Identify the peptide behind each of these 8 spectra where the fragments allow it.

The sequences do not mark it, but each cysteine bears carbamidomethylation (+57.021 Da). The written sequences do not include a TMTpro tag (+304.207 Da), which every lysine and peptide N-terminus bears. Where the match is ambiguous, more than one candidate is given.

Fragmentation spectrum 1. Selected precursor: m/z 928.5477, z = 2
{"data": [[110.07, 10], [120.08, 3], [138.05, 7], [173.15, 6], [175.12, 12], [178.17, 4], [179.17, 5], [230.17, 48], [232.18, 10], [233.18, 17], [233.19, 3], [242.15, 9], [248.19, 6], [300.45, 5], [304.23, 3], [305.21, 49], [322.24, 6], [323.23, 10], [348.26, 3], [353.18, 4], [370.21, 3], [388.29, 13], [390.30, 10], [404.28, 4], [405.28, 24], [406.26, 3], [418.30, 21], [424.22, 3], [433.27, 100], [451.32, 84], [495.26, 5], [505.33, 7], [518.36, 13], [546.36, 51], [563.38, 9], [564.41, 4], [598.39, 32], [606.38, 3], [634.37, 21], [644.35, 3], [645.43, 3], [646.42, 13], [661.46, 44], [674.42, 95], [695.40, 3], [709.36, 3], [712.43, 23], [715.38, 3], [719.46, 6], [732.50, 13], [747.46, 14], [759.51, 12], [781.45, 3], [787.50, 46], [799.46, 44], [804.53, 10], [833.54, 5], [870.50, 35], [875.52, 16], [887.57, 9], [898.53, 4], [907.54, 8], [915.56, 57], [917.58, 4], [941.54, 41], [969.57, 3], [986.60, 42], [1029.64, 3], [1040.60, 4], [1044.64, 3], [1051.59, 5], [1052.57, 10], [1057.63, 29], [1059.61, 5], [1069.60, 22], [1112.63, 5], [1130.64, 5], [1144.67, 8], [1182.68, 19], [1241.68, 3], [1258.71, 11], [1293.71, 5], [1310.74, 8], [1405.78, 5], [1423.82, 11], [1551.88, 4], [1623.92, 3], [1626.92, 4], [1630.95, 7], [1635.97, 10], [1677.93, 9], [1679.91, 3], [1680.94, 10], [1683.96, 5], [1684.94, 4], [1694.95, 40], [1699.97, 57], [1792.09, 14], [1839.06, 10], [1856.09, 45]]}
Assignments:
451.32: y1
564.41: y2
661.46: y3
732.50: y4
833.54: y5
418.30: b1
505.33: b2
634.37: b3
747.46: b4
875.52: b5
1044.64: y7-CH4SO
1059.61: b7-CH4SO
1130.64: b8-CH4SO
390.30: a1
606.38: a3
719.46: a4
305.21: cleaved tag
Hits:
1. ISEIQM[+15.9949]TAPLK with an M+1 precursor, probability 99%
Intensity explained: 20%
Backbone bonds with an ion: 10 of 10
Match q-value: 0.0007
Measured neutral mass: 1855.081 Da (M+1 peak)
Residues the ladder does not order: none

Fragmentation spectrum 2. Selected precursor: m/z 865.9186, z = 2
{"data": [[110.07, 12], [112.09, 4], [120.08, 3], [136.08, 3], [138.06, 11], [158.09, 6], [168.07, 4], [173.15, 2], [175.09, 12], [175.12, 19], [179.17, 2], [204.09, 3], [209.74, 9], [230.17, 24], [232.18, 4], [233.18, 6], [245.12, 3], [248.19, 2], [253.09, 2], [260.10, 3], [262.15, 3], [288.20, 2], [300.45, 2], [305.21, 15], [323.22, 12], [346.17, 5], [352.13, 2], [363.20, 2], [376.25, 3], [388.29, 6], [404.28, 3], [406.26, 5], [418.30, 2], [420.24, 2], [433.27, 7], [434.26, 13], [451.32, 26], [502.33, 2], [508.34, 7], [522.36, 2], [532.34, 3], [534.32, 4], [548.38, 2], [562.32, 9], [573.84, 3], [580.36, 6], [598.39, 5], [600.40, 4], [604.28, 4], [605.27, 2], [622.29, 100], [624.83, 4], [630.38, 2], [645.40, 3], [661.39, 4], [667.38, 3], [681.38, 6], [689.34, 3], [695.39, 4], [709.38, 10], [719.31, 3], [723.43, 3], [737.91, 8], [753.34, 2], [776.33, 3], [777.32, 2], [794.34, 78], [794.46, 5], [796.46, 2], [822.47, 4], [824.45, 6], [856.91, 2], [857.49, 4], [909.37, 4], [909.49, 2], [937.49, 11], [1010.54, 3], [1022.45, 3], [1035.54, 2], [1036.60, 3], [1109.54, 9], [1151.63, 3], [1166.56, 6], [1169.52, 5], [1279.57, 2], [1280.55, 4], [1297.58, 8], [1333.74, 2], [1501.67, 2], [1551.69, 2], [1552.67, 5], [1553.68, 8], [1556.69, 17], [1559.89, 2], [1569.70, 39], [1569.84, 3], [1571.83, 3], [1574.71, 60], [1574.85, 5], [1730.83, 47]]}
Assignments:
175.12: y1
262.15: y2
363.20: y3
622.29: y5
794.34: y7
909.37: y8
1022.45: y9
1169.52: y10
1297.58: y11
434.26: b1
562.32: b2
709.38: b3
822.47: b4
937.49: b5
1109.54: b7
1166.56: b8
158.09: y1-NH3
245.12: y2-NH3
346.17: y3-NH3
604.28: y5-H2O
605.27: y5-NH3
719.31: y6-H2O
776.33: y7-H2O
777.32: y7-NH3
1279.57: y11-H2O
1280.55: y11-NH3
406.26: a1
534.32: a2
909.49: a5
856.91: parent-H2O^2
1730.83: parent
260.10: internal-GW[+15.9949]
112.09: R-NH3 immonium
120.08: F immonium
305.21: cleaved tag
Hits:
1. EQFLDGDGW[+15.9949]TSR, probability 90%
Intensity explained: 49%
Backbone bonds with an ion: 10 of 11
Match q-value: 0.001
Measured neutral mass: 1729.823 Da
Residues the ladder does not order: G6-D7

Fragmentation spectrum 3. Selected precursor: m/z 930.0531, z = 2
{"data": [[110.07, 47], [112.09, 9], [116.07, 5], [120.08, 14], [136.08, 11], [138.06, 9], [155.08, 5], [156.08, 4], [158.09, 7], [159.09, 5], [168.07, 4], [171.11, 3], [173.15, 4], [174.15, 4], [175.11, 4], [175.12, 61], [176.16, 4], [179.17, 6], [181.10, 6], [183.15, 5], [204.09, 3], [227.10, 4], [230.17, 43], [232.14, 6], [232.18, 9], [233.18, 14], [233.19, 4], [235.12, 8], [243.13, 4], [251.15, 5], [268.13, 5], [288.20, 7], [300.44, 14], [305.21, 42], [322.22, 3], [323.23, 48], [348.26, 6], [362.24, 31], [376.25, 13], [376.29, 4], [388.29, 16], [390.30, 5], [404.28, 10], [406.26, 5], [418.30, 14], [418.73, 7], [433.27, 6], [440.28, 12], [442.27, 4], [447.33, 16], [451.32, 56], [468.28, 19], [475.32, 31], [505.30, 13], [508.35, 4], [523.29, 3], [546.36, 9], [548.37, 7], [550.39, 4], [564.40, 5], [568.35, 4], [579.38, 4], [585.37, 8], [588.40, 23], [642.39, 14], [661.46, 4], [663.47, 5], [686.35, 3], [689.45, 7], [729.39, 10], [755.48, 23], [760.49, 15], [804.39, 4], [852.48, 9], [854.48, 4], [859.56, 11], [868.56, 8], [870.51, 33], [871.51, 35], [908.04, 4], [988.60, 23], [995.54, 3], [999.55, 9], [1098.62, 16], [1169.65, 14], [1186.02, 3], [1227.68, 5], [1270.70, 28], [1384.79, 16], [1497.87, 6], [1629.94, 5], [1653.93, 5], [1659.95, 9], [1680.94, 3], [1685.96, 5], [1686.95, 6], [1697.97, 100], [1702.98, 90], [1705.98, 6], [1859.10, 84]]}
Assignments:
175.12: y1
288.20: y2
585.37: y5
870.51: y8
999.55: y9
1098.62: y10
1169.65: y11
1270.70: y12
362.24: b1
475.32: b2
588.40: b3
689.45: b4
760.49: b5
859.56: b6
988.60: b7
158.09: y1-NH3
568.35: y5-NH3
447.33: a2
661.46: a4
112.09: R-NH3 immonium
305.21: cleaved tag
871.51: y8 13C
Hits:
1. GIITAVEPSTPTVLR with an M+1 precursor, probability 99%
Intensity explained: 31%
Backbone bonds with an ion: 10 of 14
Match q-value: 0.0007
Measured neutral mass: 1858.092 Da (M+1 peak)
Residues the ladder does not order: P8-T10, P11-V13

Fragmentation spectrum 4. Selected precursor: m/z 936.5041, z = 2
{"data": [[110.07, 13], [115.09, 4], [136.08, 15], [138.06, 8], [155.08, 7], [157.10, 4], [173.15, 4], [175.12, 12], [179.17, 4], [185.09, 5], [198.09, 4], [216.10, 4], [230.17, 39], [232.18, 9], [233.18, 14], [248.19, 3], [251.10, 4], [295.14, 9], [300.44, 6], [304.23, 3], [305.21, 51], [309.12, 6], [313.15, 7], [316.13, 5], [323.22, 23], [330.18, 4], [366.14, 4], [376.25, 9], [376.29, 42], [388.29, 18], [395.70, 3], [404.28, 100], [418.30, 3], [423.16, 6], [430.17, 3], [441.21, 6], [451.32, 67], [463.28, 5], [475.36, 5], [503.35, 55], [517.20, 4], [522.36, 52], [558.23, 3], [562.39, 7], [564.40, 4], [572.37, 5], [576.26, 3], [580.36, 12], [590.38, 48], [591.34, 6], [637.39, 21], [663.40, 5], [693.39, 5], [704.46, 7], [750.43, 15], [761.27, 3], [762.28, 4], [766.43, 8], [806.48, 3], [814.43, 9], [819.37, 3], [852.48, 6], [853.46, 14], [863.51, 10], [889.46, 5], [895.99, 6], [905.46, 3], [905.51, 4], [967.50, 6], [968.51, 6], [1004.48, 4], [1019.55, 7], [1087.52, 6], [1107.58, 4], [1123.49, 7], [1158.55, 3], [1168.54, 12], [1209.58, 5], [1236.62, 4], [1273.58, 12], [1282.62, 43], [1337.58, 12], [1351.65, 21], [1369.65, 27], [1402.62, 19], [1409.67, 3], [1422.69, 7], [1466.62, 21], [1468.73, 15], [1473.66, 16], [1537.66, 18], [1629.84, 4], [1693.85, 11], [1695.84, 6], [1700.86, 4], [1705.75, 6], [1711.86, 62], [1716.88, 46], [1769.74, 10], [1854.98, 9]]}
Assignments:
451.32: y1
522.36: y2
637.39: y3
766.43: y4
853.46: y5
967.50: y6
1282.62: y8
1369.65: y9
1468.73: y10
404.28: b1
503.35: b2
590.38: b3
905.51: b5
1019.55: b6
1168.54: y7-NH3
1351.65: y9-H2O
572.37: b3-H2O
376.29: a1
475.36: a2
562.39: a3
157.10: internal-SP-CO
185.09: internal-SP
316.13: internal-PW[+31.9898]
430.17: internal-PW[+31.9898]N
517.20: internal-SPW[+31.9898]N
761.27: internal-PW[+31.9898]NSED
305.21: cleaved tag
968.51: y6 13C
Hits:
1. VVSPW[+31.9898]NSEDAK, probability 90%
Intensity explained: 49%
Backbone bonds with an ion: 9 of 10
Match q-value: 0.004
Measured neutral mass: 1870.994 Da
Residues the ladder does not order: P4-W5

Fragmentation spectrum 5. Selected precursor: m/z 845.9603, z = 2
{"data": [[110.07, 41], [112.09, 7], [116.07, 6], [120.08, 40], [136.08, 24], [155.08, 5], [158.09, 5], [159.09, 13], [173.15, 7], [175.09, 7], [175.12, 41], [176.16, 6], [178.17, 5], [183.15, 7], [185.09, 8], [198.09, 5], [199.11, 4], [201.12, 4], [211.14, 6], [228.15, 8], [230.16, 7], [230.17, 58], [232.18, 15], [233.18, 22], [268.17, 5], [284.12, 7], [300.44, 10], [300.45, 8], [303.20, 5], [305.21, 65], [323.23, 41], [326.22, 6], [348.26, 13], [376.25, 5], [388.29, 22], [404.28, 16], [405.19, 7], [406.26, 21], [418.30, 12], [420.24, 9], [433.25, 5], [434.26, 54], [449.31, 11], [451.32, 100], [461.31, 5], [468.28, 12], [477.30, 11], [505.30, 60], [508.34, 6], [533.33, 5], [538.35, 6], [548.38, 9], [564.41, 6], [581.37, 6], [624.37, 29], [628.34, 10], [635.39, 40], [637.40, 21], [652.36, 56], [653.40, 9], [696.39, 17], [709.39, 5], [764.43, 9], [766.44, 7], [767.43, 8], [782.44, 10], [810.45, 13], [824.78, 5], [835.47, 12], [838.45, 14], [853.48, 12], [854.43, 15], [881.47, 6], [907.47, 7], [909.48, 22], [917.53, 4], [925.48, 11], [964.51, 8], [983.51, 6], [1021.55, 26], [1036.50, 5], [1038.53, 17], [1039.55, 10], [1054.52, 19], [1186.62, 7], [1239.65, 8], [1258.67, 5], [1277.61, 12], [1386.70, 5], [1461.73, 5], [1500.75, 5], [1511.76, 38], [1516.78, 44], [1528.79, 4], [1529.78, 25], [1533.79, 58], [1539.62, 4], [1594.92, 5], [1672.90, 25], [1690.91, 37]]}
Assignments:
451.32: y1
653.40: y2
782.44: y3
853.48: y4
1039.55: y5
1186.62: y6
434.26: b1
505.30: b2
652.36: b3
838.45: b4
909.48: b5
1038.53: b6
635.39: y2-H2O
764.43: y3-H2O
835.47: y4-H2O
1021.55: y5-H2O
1239.65: y7-H2O
406.26: a1
477.30: a2
624.37: a3
810.45: a4
1690.91: parent
405.19: internal-AFW
120.08: F immonium
159.09: W immonium
305.21: cleaved tag
Hits:
1. EAFWAEW[+15.9949]K, probability 45%
Measured neutral mass: 1689.906 Da

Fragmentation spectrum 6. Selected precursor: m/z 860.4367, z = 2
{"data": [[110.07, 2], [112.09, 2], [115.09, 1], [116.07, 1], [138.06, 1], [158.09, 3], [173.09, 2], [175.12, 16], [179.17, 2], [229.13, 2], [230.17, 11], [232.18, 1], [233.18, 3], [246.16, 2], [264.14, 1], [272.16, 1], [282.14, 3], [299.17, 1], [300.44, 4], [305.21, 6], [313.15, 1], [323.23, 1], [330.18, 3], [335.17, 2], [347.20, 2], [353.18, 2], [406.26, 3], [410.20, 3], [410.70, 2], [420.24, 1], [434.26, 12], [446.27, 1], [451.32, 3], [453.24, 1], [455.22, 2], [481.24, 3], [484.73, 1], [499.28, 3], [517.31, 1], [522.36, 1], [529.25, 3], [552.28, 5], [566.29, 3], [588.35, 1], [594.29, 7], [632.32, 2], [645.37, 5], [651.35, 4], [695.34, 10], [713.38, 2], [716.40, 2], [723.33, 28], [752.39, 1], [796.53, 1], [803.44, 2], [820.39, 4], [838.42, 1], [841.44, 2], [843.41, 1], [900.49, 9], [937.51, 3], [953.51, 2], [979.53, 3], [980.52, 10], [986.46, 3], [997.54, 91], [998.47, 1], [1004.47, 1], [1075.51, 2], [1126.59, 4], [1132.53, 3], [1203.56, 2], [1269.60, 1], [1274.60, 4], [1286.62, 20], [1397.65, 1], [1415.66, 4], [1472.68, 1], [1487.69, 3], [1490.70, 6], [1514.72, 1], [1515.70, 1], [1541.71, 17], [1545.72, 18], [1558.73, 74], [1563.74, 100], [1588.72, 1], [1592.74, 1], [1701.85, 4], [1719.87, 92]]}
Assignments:
175.12: y1
246.16: y2
347.20: y3
446.27: y4
517.31: y5
588.35: y6
645.37: y7
716.40: y8
803.44: y9
900.49: y10
997.54: y11
499.28: y11^2
1126.59: y12
1286.62: y13
434.26: b1
594.29: b2
723.33: b3
820.39: b4
1004.47: b6
1075.51: b7
1132.53: b8
1203.56: b9
1274.60: b10
158.09: y1-NH3
229.13: y2-NH3
330.18: y3-NH3
979.53: y11-H2O
980.52: y11-NH3
1269.60: y13-NH3
986.46: b6-H2O
406.26: a1
566.29: a2
695.34: a3
1719.87: parent
264.14: internal-PPS-H2O
272.16: internal-AVT
282.14: internal-PPS
299.17: internal-GAAV
313.15: internal-PSAG
353.18: internal-PPSA
410.20: internal-PPSAG
455.22: internal-PSAGAA
481.24: internal-PPSAGA
112.09: R-NH3 immonium
305.21: cleaved tag
Hits:
1. ECEPPSAGAAVTAR, probability 99%
Intensity explained: 56%
Backbone bonds with an ion: 13 of 13
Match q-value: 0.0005
Measured neutral mass: 1718.859 Da
Residues the ladder does not order: none

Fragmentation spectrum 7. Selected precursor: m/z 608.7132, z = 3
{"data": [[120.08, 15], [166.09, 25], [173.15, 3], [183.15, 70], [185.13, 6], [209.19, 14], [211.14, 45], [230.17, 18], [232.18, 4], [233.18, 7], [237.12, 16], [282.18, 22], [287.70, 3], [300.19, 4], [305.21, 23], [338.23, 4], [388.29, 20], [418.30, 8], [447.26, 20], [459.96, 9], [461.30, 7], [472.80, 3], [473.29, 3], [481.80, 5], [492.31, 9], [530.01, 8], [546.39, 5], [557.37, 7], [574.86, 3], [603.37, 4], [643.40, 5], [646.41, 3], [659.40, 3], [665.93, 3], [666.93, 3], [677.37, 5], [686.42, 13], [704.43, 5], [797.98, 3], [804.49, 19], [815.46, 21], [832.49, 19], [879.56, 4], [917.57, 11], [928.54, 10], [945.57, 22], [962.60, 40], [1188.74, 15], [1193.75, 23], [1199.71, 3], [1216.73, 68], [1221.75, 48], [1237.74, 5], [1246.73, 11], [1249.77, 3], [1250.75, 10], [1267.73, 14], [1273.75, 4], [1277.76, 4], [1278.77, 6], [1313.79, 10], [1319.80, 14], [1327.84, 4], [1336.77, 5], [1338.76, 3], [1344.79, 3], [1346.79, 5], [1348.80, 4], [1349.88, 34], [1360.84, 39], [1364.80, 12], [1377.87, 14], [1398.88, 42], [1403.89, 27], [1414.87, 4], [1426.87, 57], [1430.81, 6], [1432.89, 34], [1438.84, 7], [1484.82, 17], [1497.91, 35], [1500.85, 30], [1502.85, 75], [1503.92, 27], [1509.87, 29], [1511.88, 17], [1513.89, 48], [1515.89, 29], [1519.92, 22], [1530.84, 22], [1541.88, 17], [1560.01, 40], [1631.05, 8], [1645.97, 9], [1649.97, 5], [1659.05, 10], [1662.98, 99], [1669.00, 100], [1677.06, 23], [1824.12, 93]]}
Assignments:
166.09: y1
237.12: y2
447.26: y4
879.56: y5
418.30: b1
287.70: b2^2
832.49: b4
945.57: b5
473.29: b5^2
1377.87: b6
1659.05: b9
557.37: b2-NH3
686.42: b3-NH3
815.46: b4-NH3
928.54: b5-NH3
1360.84: b6-NH3
804.49: a4
917.57: a5
1349.88: a6
1631.05: a9
1824.12: parent
120.08: F immonium
305.21: cleaved tag
Hits:
1. LREELKPIAF, probability 85%
Intensity explained: 23%
Backbone bonds with an ion: 7 of 9
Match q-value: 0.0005
Measured neutral mass: 1823.118 Da
Cleavage: one end was not made by the enzyme
Residues the ladder does not order: P7-I8

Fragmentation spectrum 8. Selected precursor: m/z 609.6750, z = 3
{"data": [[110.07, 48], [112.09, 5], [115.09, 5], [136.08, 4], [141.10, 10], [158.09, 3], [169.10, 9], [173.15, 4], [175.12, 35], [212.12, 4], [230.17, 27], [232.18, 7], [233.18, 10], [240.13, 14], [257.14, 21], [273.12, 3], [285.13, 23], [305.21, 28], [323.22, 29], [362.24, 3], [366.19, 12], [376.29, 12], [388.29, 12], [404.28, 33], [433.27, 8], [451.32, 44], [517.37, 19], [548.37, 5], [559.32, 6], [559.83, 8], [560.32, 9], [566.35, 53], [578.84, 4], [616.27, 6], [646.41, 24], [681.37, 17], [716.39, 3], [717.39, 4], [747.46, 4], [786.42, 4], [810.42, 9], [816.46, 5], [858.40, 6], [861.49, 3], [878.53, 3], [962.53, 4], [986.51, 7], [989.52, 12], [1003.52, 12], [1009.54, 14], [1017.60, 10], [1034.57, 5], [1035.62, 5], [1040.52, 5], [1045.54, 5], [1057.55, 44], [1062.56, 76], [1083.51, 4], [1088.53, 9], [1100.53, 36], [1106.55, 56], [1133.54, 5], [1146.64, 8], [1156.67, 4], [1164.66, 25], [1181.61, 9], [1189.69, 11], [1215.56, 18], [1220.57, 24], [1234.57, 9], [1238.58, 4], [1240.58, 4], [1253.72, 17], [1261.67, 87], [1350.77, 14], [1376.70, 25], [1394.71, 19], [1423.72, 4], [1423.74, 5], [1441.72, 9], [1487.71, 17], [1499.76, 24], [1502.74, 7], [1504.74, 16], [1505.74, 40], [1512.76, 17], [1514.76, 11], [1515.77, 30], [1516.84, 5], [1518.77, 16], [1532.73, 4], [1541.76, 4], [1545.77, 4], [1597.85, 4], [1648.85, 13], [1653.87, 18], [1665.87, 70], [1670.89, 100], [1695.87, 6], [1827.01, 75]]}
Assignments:
451.32: y1
566.35: y2
681.37: y3
810.42: y4
1181.61: y7
1423.74: y9
404.28: b1
517.37: b2
646.41: b3
747.46: b4
861.49: b5
1017.60: b6
1146.64: b7
1261.67: b8
1376.70: b9
1062.56: y6-H2O
376.29: a1
1827.01: parent
112.09: R-NH3 immonium
305.21: cleaved tag
Hits:
1. VIETNREN[+0.9840]DK, probability 99%
Intensity explained: 32%
Backbone bonds with an ion: 9 of 9
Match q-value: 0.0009
Measured neutral mass: 1826.003 Da
Residues the ladder does not order: none

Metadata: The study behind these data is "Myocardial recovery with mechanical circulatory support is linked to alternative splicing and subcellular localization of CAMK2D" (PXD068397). Biological source: Homo sapiens. Proteins were cut into peptides with trypsin. Source instrument: Q Exactive HF-X. The software merged each recognised isotope cluster into one peak at charge 1.